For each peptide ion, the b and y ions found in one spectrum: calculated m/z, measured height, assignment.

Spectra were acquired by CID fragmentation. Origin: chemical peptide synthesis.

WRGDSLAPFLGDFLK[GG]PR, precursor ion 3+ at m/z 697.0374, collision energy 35
1. [786.389,100] <b7>
2. [946.510,98] <y7>
3. [514.310,96] <y3>
4. [909.470,80] <b15^2+>
5. [652.362,73] <y10^2+>
6. [272.172,65] <y2>
7. [627.394,52] <y4>
8. [515.236,40] <b4>
9. [774.462,38] <y5>
10. [788.401,38] <b14^2+>
11. [572.301,31] <b10^2+>
12. [889.489,30] <y6>
13. [731.859,28] <b13^2+>
14. [1030.510,26] <b9>
15. [530.301,25] <y8^2+>
16. [658.325,18] <b12^2+>
17. [600.812,14] <b11^2+>
18. [1059.595,14] <y8>
19. [715.352,13] <b6>
20. [442.225,12] <b8^2+>
21. [387.735,11] <y5^2+>
22. [1143.595,10] <b10>
23. [687.880,8] <y11^2+>
24. [358.180,7] <b6^2+>
25. [473.759,7] <y7^2+>
26. [744.422,5] <y12^2+>
27. [1315.643,5] <b12>
28. [602.268,4] <b5>
29. [1303.716,4] <y10>
30. [314.200,3] <y4^2+>
31. [445.248,3] <y6^2+>
32. [603.835,3] <y9^2+>
33. [845.452,3] <y14^2+>
34. [957.997,3] <b16^2+>
35. [1200.616,3] <b11>
36. [1206.663,3] <y9>
37. [343.188,2] <b2>
38. [873.962,2] <y15^2+>
39. [400.209,1] <b3>
40. [1462.711,1] <b13>

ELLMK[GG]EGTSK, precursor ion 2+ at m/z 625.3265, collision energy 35
1. [504.263,100] <y8^2+>
2. [763.394,79] <y6>
3. [894.435,53] <y7>
4. [521.257,52] <y5>
5. [447.721,42] <y7^2+>
6. [1007.519,33] <y8>
7. [392.214,30] <y4>
8. [560.805,26] <y9^2+>
9. [356.218,24] <b3>
10. [1103.540,24] <b9>
11. [552.274,20] <b9^2+>
12. [508.758,19] <b8^2+>
13. [234.145,18] <y2>
14. [243.134,17] <b2>
15. [1016.508,17] <b8>
16. [487.258,15] <b4>
17. [429.723,13] <b6^2+>
18. [729.396,13] <b5>
19. [261.132,11] <y5^2+>
20. [335.193,9] <y3>
21. [365.202,8] <b5^2+>
22. [858.439,7] <b6>
23. [915.460,5] <b7>
24. [382.201,4] <y6^2+>
25. [458.234,1] <b7^2+>

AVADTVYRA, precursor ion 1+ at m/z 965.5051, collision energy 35
1. [609.336,100] <y5>
2. [894.468,47] <y8>
3. [876.457,22] <b8>
4. [724.362,4] <y6>
5. [458.225,3] <b5>
6. [557.293,3] <b6>
7. [508.288,2] <y4>
8. [357.177,1] <b4>
9. [795.400,1] <y7>

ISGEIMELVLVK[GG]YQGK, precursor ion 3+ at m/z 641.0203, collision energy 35
1. [904.485,100] <y15^2+>
2. [860.969,71] <y14^2+>
3. [711.395,22] <y11^2+>
4. [767.937,22] <y12^2+>
5. [737.394,19] <y5>
6. [495.256,17] <y4>
7. [859.463,17] <b14^2+>
8. [836.462,14] <y6>
9. [972.507,12] <b9>
10. [949.547,11] <y7>
11. [475.277,10] <y7^2+>
12. [631.312,8] <b6>
13. [832.458,7] <y13^2+>
14. [201.123,6] <b2>
15. [418.735,6] <y6^2+>
16. [873.439,5] <b8>
17. [1085.591,5] <b10>
18. [387.187,4] <b4>
19. [524.811,4] <y8^2+>
20. [581.353,4] <y9^2+>
21. [645.874,4] <y10^2+>
22. [760.355,4] <b7>
23. [1048.615,4] <y8>
24. [1290.742,4] <y10>
25. [369.201,3] <y5^2+>
26. [500.271,3] <b5>
27. [204.134,2] <y2>
28. [332.193,2] <y3>
29. [713.902,2] <b12^2+>
30. [795.434,2] <b13^2+>
31. [1184.660,2] <b11>
32. [887.974,1] <b15^2+>
33. [1161.699,1] <y9>

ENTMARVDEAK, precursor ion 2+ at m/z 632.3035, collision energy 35
1. [1046.457,100] <b9>
2. [703.319,74] <b6>
3. [917.415,74] <b8>
4. [567.782,61] <y10^2+>
5. [1117.494,49] <b10>
6. [919.467,41] <y8>
7. [218.150,35] <y2>
8. [523.732,35] <b9^2+>
9. [1020.514,25] <y9>
10. [462.219,23] <y4>
11. [510.761,22] <y9^2+>
12. [559.251,22] <b10^2+>
13. [244.093,17] <b2>
14. [788.426,17] <y7>
15. [347.193,16] <y3>
16. [561.288,14] <y5>
17. [459.211,13] <b8^2+>
18. [717.389,10] <y6>
19. [547.218,9] <b5>
20. [460.237,7] <y8^2+>
21. [802.388,7] <b7>
22. [1134.557,6] <y10>
23. [345.140,4] <b3>
24. [359.198,4] <y6^2+>
25. [476.181,4] <b4>
26. [394.717,3] <y7^2+>
27. [401.697,1] <b7^2+>

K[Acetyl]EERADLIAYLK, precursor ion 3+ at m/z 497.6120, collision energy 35
1. [596.340,100] <y10^2+>
2. [607.381,65] <y5>
3. [386.185,52] <b6^2+>
4. [429.198,35] <b3>
5. [884.447,34] <b7>
6. [260.197,27] <y2>
7. [442.727,27] <b7^2+>
8. [660.862,25] <y11^2+>
9. [423.260,21] <y3>
10. [771.363,21] <b6>
11. [720.465,20] <y6>
12. [531.819,18] <y9^2+>
13. [300.155,17] <b2>
14. [534.788,16] <b9^2+>
15. [453.768,12] <y8^2+>
16. [585.299,10] <b4>
17. [616.320,10] <b10^2+>
18. [293.153,9] <b4^2+>
19. [328.672,9] <b5^2+>
20. [672.862,8] <b11^2+>
21. [835.492,7] <y7>
22. [304.194,6] <y5^2+>
23. [360.736,6] <y6^2+>
24. [147.113,4] <y1>
25. [656.336,4] <b5>
26. [1068.568,4] <b9>
27. [1231.632,4] <b10>
28. [247.652,3] <y4^2+>
29. [418.250,3] <y7^2+>
30. [494.297,3] <y4>
31. [997.531,3] <b8>
32. [215.103,2] <b3^2+>
33. [906.529,2] <y8>
34. [212.134,1] <y3^2+>

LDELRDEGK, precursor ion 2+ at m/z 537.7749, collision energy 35
1. [423.719,100] <y7^2+>
2. [742.373,93] <b6>
3. [871.416,68] <b7>
4. [333.177,39] <y3>
5. [204.134,27] <y2>
6. [464.722,17] <b8^2+>
7. [928.437,17] <b8>
8. [717.389,15] <y6>
9. [846.432,12] <y7>
10. [229.118,10] <b2>
11. [359.198,10] <y6^2+>
12. [481.233,10] <y8^2+>
13. [604.305,7] <y5>
14. [358.161,5] <b3>
15. [448.204,5] <y4>
16. [627.346,5] <b5>
17. [961.458,5] <y8>